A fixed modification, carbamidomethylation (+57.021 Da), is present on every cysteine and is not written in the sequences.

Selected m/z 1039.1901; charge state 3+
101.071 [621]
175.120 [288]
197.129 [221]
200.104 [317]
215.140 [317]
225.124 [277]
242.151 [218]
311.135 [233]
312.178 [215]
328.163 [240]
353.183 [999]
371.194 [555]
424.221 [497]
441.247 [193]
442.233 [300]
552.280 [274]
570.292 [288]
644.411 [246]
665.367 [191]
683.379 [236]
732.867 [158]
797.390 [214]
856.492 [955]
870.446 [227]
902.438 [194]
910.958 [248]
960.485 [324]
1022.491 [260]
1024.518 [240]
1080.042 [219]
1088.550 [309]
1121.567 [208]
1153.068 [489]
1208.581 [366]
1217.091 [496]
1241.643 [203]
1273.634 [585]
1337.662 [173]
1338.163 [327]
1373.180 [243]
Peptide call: ELQAQLQEQQVQVEMDM[Oxidation]SKPDLTAALR
Chance of being right: 50%
Other contenders: ELQAQLQEQQVQVEM[Oxidation]DMSKPDLTAALR - 45%
The fragments leave the site open.
Species: Mus musculus
Labelled peaks, taking the likeliest candidate: y1 = 175.120; y6 = 644.411; y8 = 856.492; y13^2+ = 732.867; y14^2+ = 797.390; y16^2+ = 910.958; y17^2+ = 960.485; y18^2+ = 1024.518; y19^2+ = 1088.550; y20^2+ = 1153.068; y21^2+ = 1217.091; y22^2+ = 1273.634; y23^2+ = 1337.662; y24^2+ = 1373.180; b3 = 371.194; b4 = 442.233; b5 = 570.292; b6 = 683.379; y16-NH3^2+ = 902.438; y19-NH3^2+ = 1080.042; y21-NH3^2+ = 1208.581; y22-CH4SO^2+ = 1241.643; b2-H2O = 225.124; b3-H2O = 353.183; b4-H2O = 424.221; b5-H2O = 552.280; b6-H2O = 665.367; a2 = 215.140; int(QA) = 200.104; int(LQ) = 242.151; int(QAQ) = 328.163; int(LQAQ) = 441.247; imm Q = 101.071; y23^2+ M+1 = 1338.163

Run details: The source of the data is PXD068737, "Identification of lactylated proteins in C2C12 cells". The sample was taken from Mus musculus. C2C12 cells treated with 50 mM lactate; lysates immunoprecipitated with anti-lactyl antibody; LC-MS/MS on Orbitrap Exploris 480. Sample conditions: strain: C2C12; material: cells; treatment: lactate; dose: 50 mM; extract: anti-lactyl-lysine immunoprecipitation. Digestion of the proteins employed trypsin. For these measurements the instrument was Orbitrap Exploris 480 and fragmentation was done by HCD.